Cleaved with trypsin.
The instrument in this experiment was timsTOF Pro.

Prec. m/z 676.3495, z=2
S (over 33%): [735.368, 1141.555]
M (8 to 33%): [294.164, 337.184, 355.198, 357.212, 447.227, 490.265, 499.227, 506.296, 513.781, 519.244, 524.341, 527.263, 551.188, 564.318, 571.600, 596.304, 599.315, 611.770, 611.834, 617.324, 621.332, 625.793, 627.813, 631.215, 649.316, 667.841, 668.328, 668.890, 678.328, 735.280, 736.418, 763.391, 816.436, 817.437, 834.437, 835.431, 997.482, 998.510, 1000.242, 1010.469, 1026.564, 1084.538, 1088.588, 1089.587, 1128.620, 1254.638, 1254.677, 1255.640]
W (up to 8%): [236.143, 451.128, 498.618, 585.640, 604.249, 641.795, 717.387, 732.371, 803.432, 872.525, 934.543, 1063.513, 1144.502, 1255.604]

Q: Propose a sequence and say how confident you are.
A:
1) PLGSYVNDFLAR, probability 0.99

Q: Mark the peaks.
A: 506.296 (y4), 621.332 (y5), 735.368 (y6), 834.437 (y7), 1084.538 (y9), 1141.555 (y10), 1254.638 (y11), 627.813 (y11++), 355.198 (b4), 617.324 (b6), 816.436 (y7-H2O), 337.184 (b4-H2O), 599.315 (b6-H2O), 667.841 (precursor-NH3++), 1255.640 (y11 isotope)

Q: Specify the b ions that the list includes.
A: b4 and b6.